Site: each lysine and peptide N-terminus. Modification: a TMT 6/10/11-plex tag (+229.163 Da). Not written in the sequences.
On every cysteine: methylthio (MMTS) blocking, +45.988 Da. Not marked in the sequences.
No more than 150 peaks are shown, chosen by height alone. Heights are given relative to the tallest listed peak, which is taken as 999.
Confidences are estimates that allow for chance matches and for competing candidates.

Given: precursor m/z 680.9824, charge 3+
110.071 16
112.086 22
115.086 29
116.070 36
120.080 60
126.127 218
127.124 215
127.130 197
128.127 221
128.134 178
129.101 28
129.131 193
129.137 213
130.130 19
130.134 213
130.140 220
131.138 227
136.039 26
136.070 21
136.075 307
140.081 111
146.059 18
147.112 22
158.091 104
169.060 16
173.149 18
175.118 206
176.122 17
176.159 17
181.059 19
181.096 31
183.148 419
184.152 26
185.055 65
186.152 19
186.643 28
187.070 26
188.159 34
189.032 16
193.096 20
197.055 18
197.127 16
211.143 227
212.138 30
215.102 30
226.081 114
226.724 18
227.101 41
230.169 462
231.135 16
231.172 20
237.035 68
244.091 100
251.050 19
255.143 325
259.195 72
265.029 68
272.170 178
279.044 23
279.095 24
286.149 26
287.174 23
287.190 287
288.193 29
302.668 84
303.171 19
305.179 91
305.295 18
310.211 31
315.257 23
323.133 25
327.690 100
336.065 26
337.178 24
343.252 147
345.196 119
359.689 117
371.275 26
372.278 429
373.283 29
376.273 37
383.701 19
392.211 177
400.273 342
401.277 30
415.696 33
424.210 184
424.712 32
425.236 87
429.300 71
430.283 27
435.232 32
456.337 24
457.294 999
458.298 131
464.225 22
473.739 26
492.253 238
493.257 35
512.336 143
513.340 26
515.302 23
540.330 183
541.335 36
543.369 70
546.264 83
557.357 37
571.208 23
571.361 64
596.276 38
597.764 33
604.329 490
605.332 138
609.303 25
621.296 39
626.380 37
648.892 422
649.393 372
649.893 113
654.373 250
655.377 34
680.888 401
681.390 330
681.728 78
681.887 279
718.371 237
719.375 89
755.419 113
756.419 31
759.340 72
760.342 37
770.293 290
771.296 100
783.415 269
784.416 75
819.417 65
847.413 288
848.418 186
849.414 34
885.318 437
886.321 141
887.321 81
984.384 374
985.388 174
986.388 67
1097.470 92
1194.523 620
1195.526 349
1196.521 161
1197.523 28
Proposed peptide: GIGM[+15.9949]NEPLVDCEGYPR
Reliability: 99%
Precursor mass error: -3.1 ppm
Share of listed intensity explained: 72%
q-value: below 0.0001
Precursor neutral mass: 2039.925 Da
Residues the ladder does not order: none
Annotation: y1+ +R at 175.118, y2+ +P at 272.170, y3+ +Y at 435.232, y4+ +G at 492.253, y5+ +E at 621.296, y6+ +C at 770.293, y7+ +D at 885.318, y8+ +V at 984.384, y9+ +L at 1097.470, y10+ +P at 1194.523, y10++ at 597.764, b1+ +G at 287.190, b2+ +I at 400.273, b3+ +G at 457.294, b4+ +M[+15.9949] at 604.329, b5+ +N at 718.371, b6+ +E at 847.413, y1-NH3+ at 158.091, y2-NH3+ at 255.143, b4-CH4SO+ at 540.330, b5-CH4SO+ at 654.373, b6-CH4SO+ at 783.415, a1+ at 259.195, a2+ at 372.278, a3+ at 429.300, a6+ at 819.417, internal EG-H2O at 169.060, internal PL-CO at 183.148, internal EG at 187.070, internal PL at 211.143, internal VD at 215.102, internal NE-H2O at 226.081, internal EP at 227.101, internal DC-CO at 237.035, internal NE at 244.091, internal CE-CO at 251.050, internal DC at 265.029, internal CE at 279.044, internal PLV at 310.211, internal CEG at 336.065, internal PLVD at 425.236, Imm-R-NH3 at 112.086, Imm-Y at 136.075, intact tag at 230.169, reporter at 126.127, reporter at 127.124, reporter at 127.130, reporter at 128.127, reporter at 128.134, reporter at 129.131, reporter at 129.137, reporter at 130.130, reporter at 130.134, reporter at 130.140, reporter at 131.138, y1+ iso1 at 176.122, internal PL-CO iso1 at 184.152, intact tag iso1 at 231.172, b1+ iso1 at 288.193, a2+ iso1 at 373.283, b2+ iso1 at 401.277, b3+ iso1 at 458.298, y4+ iso1 at 493.257, b4-CH4SO+ iso1 at 541.335, b4+ iso1 at 605.332, b5-CH4SO+ iso1 at 655.377, b5+ iso1 at 719.375, y6+ iso1 at 771.296, b6-CH4SO+ iso1 at 784.416, b6+ iso1 at 848.418, b6+ iso2 at 849.414, y7+ iso1 at 886.321, y7+ iso2 at 887.321, y8+ iso1 at 985.388, y8+ iso2 at 986.388, y10+ iso1 at 1195.526, y10+ iso2 at 1196.521, y10+ iso3 at 1197.523

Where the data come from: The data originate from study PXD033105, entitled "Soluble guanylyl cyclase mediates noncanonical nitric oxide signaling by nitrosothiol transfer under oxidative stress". Species listed for the study: Mus musculus and Rattus norvegicus. Proteins were cut into peptides with trypsin. The instrument in this experiment was Q Exactive HF.